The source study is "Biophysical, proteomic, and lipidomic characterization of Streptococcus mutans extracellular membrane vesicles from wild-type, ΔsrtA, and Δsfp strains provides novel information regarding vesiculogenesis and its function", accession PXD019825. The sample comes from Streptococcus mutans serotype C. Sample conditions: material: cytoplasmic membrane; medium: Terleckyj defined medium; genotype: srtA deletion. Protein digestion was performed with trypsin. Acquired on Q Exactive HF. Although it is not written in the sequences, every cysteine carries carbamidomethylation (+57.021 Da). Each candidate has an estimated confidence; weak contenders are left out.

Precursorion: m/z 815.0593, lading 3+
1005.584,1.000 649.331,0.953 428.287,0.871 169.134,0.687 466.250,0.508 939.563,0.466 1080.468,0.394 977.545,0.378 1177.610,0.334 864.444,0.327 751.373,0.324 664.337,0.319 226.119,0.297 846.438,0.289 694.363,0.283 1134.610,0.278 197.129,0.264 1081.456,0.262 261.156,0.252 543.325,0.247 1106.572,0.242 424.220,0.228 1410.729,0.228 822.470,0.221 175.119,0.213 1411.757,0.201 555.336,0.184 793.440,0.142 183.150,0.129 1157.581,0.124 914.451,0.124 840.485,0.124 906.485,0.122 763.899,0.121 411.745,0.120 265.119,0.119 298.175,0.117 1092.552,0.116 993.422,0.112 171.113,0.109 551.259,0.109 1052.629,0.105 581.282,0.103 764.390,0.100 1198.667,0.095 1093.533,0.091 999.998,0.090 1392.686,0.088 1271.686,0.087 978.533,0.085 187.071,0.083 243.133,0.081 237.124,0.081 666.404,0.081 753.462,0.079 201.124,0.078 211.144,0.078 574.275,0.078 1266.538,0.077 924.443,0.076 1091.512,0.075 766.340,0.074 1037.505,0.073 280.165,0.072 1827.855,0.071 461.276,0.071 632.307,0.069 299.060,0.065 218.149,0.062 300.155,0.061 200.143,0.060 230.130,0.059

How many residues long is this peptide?
It contains 21 residues.

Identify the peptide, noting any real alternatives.
NAIDHLSILEAWSDNDPQYNK
How sure: 99%
Next best: none close

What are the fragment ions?
  261.156 y2
  424.220 y3
  649.331 y5
  993.422 y8
  1080.468 y9
  1266.538 y10
  551.259 b5
  664.337 b6
  751.373 b7
  864.444 b8
  977.545 b9
  1106.572 b10
  1177.610 b11
  632.307 y5-17
  846.438 b8-18
  300.155 internal AID

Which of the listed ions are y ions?
y2, y3, y5, y8, y9 and y10.

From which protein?
dextransucrase (gtfD, M4JCK8), residues 494 to 514.

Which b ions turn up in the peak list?
b5, b6, b7, b8, b9, b10 and b11.